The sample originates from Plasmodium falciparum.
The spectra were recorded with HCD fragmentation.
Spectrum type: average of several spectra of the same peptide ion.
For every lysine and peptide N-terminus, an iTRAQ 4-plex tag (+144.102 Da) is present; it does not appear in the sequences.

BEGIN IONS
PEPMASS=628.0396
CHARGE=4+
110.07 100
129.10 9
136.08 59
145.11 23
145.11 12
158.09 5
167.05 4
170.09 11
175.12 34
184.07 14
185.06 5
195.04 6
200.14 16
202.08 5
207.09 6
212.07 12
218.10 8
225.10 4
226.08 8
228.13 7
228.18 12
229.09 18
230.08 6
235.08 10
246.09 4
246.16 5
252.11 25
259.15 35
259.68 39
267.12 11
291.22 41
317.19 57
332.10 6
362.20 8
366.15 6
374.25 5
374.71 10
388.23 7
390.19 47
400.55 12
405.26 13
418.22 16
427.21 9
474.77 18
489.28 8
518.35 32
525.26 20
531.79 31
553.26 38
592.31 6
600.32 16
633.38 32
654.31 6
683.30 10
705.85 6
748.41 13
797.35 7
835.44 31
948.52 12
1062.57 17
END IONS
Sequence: NMYENNGDNNHNISDDKAR
ID confidence: 99%
Other candidates: none in contention
Modified residues: only the fixed ones
Theoretical neutral mass: 2508.1291 Da
Intensity explained: 77%
Order not fixed by the main ion series: E4-N10
Ion assignments: 175.12 y1+, 246.16 y2+, 518.35 y3+, 259.68 y3++, 633.38 y4+, 317.19 y4++, 748.41 y5+, 374.71 y5++, 835.44 y6+, 418.22 y6++, 948.52 y7+, 474.77 y7++, 1062.57 y8+, 531.79 y8++, 600.32 y9++, 400.55 y9+++, 259.15 b1+, 390.19 b2+, 553.26 b3+, 158.09 y1-NH3+, 705.85 y11-NH3++, 362.20 a2+, 525.26 a3+, 200.14 int NI-CO, 202.08 int DN-CO, 228.13 int NI, 229.09 int NN, 230.08 int DN, 252.11 int NH, 366.15 int NNH, 388.23 int DK, 110.07 Imm-H, 136.08 Imm-Y, 145.11 intact tag